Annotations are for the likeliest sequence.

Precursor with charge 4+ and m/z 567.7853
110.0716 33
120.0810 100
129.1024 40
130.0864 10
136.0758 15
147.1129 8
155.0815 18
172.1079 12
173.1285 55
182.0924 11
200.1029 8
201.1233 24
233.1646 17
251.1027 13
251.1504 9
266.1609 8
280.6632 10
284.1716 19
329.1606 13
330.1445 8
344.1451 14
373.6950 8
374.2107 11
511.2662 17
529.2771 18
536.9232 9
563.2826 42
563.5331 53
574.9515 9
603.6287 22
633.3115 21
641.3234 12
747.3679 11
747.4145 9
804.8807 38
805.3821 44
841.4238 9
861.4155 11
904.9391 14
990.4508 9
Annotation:
| m/z | ion |
|---|---|
| 147.1129 | y1 +K |
| 284.1716 | y2 +H |
| 280.6632 | y4^2 +YL |
| 373.6950 | y6^2 +AD |
| 861.4155 | y7 +D |
| 990.4508 | y8 +E |
| 633.3115 | y10^2 +FK |
| 747.3679 | y12^2 +DI |
| 804.8807 | y13^2 +D |
| 536.9232 | y13^3 |
| 904.9391 | y15^2 +SI |
| 603.6287 | y15^3 |
| 641.3234 | y16^3 +L |
| 200.1029 | b2 +QA |
| 129.1024 | y1-H2O |
| 130.0864 | y1-NH3 |
| 266.1609 | y2-H2O |
| 182.0924 | b2-H2O |
| 329.1606 | b3-H2O |
| 330.1445 | b3-NH3 |
| 529.2771 | b5-H2O |
| 172.1079 | a2 |
| 563.2826 | precursor-H2O^4 |
| 563.5331 | precursor-NH3^4 |
| 173.1285 | internal LS-CO |
| 201.1233 | internal LS |
| 251.1504 | internal LH |
| 344.1451 | internal IDD |
| 110.0716 | imm. H |
| 120.0810 | imm. F |
| 136.0758 | imm. Y |
| 805.3821 | y13^2 iso1 |
Best match: QAFLSIDDIFKEDADYLHK
Confidence: confident, 99%
Mods: none
Bonds covered: 12 of 18
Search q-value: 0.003
Protein match: Peptidoglycan-N-acetylmuramic acid deacetylase PdaC (pdaC, O34798)
Measured neutral mass: 2267.112 Da
Residues the ladder does not order: Q1-A2, S5-I6, D8-I9, F10-K11, A14-D15, Y16-L17

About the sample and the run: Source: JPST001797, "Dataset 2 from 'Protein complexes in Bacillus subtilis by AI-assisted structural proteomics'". The analysed material came from Bacillus subtilis subsp. subtilis str. 168. Whole-cell crosslinking mass spectrometry maps protein-protein interactions in Bacillus subtilis. Cells were crosslinked in suspension with the cleavable crosslinker DSSO, lysed, and this dataset covers the cell debris (insoluble) proteome, digested, enriched and fractionated by strong cation exchange and peptide size exclusion chromatography. Interactions were used to validate AlphaFold-Multimer structural models. Sample details: strain: 168; material: cell debris (insoluble fraction); treatment: in-cell crosslinking with DSSO; fraction: SCX 8. Protein cleavage by trypsin. Acquisition was done on Q Exactive HF.